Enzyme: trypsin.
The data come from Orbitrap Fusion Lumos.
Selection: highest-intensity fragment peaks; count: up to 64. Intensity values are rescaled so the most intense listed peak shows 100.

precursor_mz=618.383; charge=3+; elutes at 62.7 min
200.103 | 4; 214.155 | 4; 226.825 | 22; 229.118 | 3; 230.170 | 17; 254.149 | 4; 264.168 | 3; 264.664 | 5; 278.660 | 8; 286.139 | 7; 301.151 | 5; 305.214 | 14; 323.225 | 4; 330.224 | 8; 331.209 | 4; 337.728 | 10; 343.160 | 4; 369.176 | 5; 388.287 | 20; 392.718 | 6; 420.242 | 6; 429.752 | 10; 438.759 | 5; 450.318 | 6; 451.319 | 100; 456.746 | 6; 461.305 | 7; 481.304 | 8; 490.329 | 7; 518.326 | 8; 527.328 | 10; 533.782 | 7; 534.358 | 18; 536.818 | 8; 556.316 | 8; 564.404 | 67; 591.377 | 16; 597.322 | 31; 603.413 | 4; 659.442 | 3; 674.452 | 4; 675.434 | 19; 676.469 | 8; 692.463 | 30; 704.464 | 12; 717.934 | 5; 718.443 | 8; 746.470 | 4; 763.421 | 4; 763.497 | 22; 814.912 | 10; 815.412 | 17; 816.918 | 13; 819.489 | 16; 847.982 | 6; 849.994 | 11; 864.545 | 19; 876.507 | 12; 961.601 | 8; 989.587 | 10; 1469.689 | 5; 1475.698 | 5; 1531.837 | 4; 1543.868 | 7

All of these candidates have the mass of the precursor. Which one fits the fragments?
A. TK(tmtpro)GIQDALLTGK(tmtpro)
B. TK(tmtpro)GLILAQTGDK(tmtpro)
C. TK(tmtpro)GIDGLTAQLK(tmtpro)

It's C: TK(tmtpro)GIDGLTAQLK(tmtpro). b and y ions matched: 4 for A, 4 for B and 12 for C.

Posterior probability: 0.99
Marked peaks:
451.319  y1
564.404  y2
692.463  y3
763.497  y4
864.545  y5
675.434  y3-NH3
534.358  b2
819.489  b5
591.377  b3
305.214  cleaved tag
704.464  b4
876.507  b6
989.587  b7
429.752  b6-H2O++
536.818  b8-H2O++
961.601  a7
676.469  a4
718.443  internal K(tmtpro)GID
490.329  internal K(tmtpro)G
286.139  internal GID
438.759  b6++
301.151  internal TAQ
200.103  internal AQ
674.452  y3-H2O
603.413  internal K(tmtpro)GI
343.160  internal GIDG
746.470  y4-NH3
229.118  internal ID